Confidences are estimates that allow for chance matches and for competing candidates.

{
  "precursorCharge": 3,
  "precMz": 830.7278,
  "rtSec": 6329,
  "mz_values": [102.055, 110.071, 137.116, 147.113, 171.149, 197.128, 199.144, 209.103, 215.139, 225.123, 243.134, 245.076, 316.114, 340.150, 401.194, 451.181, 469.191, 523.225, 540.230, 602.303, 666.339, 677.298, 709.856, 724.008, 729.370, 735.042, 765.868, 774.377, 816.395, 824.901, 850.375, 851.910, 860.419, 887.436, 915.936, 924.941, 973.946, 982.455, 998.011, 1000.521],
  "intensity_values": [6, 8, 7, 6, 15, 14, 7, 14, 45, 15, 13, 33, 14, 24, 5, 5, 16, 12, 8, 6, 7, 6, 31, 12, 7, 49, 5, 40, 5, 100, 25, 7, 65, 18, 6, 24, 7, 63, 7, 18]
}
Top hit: QRELDEATESNEAMGREVNALK (fairly high, 90%)
Mass error: -8.0 ppm
Share of listed intensity explained: 65%
Bonds covered: 8 of 21
Taxon: Homo sapiens
Neutral mass: 2489.162 Da
Stretches of unproven order: Q1-L4, N11-L21
Marked peaks:
147.113: y1
666.339: y12(2+)
709.856: y13(2+)
774.377: y14(2+)
824.901: y15(2+)
860.419: y16(2+)
924.941: y17(2+)
982.455: y18(2+)
1000.521: y9-NH3
765.868: y14-NH3(2+)
816.395: y15-NH3(2+)
851.910: y16-NH3(2+)
915.936: y17-H2O(2+)
215.139: internal EL-CO
225.123: internal EL-H2O
243.134: internal EL
245.076: internal DE
316.114: internal DEA
102.055: Imm-E

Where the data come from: The material is from Homo sapiens. Sample details: material: FFPE prostate tissue; extract: whole cell protein extract; method: super-SILAC spike-in, SAX fractionation, Q Exactive. Frag. method: HCD.